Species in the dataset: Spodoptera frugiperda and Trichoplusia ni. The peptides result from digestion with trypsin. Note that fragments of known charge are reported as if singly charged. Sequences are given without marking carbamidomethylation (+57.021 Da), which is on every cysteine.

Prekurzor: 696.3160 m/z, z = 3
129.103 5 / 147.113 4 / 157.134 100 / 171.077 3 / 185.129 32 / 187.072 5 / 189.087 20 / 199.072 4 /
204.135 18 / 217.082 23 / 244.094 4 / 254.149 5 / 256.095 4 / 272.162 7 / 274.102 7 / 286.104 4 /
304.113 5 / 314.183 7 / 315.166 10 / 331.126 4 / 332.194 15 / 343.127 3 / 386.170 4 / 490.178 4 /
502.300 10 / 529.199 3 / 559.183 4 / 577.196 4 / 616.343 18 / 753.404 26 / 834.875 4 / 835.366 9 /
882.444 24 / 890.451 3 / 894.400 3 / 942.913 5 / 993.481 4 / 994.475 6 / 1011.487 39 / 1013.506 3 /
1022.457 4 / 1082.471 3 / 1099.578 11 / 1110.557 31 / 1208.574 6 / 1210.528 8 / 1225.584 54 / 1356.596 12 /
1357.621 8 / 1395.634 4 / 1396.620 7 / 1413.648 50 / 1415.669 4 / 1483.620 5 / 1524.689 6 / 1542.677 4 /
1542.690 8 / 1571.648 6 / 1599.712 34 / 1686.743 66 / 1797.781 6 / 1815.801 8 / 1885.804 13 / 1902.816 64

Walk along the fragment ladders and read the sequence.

For precursor m/z 696.3160 and charge 3+: neutral mass 2085.926 Da.

Take water plus a proton (19.018) as the start and read the y series from the C-terminus:
y1 147.113: +128.095 = K
y2 204.135: +57.022 = G
y3 332.194: +128.059 = Q
y5 502.300: +170.106 = possibly A + V, or G + L/I (order not shown)
y6 616.343: +114.043 = N
y7 753.404: +137.061 = H
y8 882.444: +129.040 = E
y9 1011.487: +129.043 = E
y10 1110.557: +99.070 = V
y11 1225.584: +115.027 = D
y13 1413.648: +188.064 = possibly G + M, or S + T (order not shown)
y14 1542.690: +129.042 = E
y15 1599.712: +57.022 = G
y16 1686.743: +87.031 = S
y17 1815.801: +129.058 = E
y18 1902.816: +87.015 = S
MH+ exceeds the last y ion by 184.12, corresponding to possibly A + L/I (order not shown)

b series from the N-terminal end, starting value H+ (1.007):
b2 185.129: +184.122 = possibly A + L/I (order not shown)
b3 272.162: +87.033 = S

Result: [184.122 Da]SESGE[188.064 Da]DVEEHN[170.106 Da]QGK, incomplete where a mass is shown.

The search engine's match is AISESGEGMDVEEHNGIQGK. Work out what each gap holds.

184.122 = AI (calculated 184.121)
188.064 = GM (calculated 188.062)
170.106 = GI (calculated 170.106)
The whole peptide comes to 2085.927 Da, against 2085.926 measured.

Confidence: high
Ions assigned: 129.103: y1-H2O, 147.113: y1, 157.134: a2, 185.129: b2, 187.072: GE internal, 189.087: SE-CO internal, 199.072: SE-H2O internal, 204.135: y2, 217.082: SE internal, 244.094: GEG internal, 254.149: b3-H2O, 256.095: ESG-H2O internal, 272.162: b3, 274.102: ESG internal, 286.104: SES-H2O internal, 304.113: SES internal, 314.183: y3-H2O, 315.166: y3-NH3, 331.126: SGEG internal, 332.194: y3, 502.300: y5, 616.343: y6, 753.404: y7, 834.875: y16-H2O++, 835.366: y16-NH3++, 882.444: y8, 942.913: y18-H2O++, 993.481: y9-H2O, 1011.487: y9, 1110.557: y10, 1225.584: y11, 1395.634: y13-H2O, 1396.620: y13-NH3, 1413.648: y13, 1524.689: y14-H2O, 1542.690: y14, 1599.712: y15, 1686.743: y16, 1797.781: y17-H2O, 1815.801: y17, 1885.804: y18-NH3, 1902.816: y18